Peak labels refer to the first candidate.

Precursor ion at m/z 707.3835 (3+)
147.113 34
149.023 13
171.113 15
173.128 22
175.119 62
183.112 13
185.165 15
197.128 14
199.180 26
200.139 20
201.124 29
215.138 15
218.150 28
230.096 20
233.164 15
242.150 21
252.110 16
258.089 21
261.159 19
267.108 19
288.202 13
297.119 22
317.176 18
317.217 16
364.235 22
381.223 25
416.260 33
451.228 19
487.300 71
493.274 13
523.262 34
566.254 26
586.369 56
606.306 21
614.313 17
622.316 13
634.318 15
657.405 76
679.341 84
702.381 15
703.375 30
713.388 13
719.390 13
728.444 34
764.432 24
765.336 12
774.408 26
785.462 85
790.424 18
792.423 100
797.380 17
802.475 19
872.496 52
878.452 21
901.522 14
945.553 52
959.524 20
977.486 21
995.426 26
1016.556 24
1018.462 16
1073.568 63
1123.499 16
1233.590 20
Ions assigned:
y1 +K	147.113
y2 +A	218.150
y3 +V	317.217
y8	802.475
b2 +LS	201.124
b5 +AHN	523.262
y2-H2O	200.139
b2-H2O	183.112
a2	173.128
Call: LSAHNPELDKNVDSLGIVAK
ID confidence: highly likely, 90%
Elemental formula: C92H154N26O31
Mass error: +0.6 ppm
Matched intensity: 12%
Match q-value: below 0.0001
Protein: NADH dehydrogenase [ubiquinone] 1 alpha subcomplex assembly factor 4 (A0AA82MWB6)
Organism: Schistosoma mansoni
Order taken from the database: L1-S2, A3-N5, P6-V12, D13-I17
Further peaks fit a co-eluting peptide: LIHEEGLPC(cam)GGSSGAAVAGAIR (3+, m/z 708.03): y1 175.119, y2 288.202, b3 364.235, y4 416.260, y5 487.300, b4 493.274, y6 586.369, b5 622.316, y7 657.405, b6 679.341, y8 728.444, y9 785.462, b7 792.423, y10 872.496, y11 959.524, y13 1073.568

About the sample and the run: The sample was obtained from Schistosoma mansoni. Sample details: material: male head; time: adult, 45 days after mouse infection; sex: male. The protease used was trypsin.